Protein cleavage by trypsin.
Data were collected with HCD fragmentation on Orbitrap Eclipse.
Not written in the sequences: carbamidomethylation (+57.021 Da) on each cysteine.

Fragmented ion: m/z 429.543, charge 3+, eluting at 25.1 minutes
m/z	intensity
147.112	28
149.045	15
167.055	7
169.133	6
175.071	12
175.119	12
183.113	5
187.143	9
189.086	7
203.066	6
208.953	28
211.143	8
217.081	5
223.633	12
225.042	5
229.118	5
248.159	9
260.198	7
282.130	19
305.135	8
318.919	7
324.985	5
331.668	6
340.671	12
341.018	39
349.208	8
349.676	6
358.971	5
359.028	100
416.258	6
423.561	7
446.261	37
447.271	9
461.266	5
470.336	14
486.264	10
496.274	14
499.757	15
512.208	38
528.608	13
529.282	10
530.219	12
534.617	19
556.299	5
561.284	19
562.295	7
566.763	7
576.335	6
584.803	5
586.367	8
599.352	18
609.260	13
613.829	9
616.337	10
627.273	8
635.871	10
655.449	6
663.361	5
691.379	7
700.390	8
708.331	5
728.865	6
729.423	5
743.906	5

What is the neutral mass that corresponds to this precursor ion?
The value is 1285.607 Da, the product of (m/z − 1.00728) and 3.

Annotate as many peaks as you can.
147.112 is y1 | 248.159 is y2 | 349.208 is y3 | 446.261 is y4 | 223.633 is y4²⁺ | 561.284 is y5 | 530.219 is b4 | 627.273 is b5 | 512.208 is b4-H2O | 609.260 is b5-H2O | 305.135 is b5-H2O²⁺ | 708.331 is b6-H2O | 217.081 is a2

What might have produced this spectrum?
EDREPVDPTTK - 99%

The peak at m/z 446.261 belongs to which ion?
The peak at m/z 446.261 belongs to y4, i.e. the last 4 residues (PTTK), charge 1+.

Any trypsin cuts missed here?
Yes; the enzyme missed 1, after R3.

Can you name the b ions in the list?
b4 and b5.

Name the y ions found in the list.
y1, y2, y3, y4 and y5.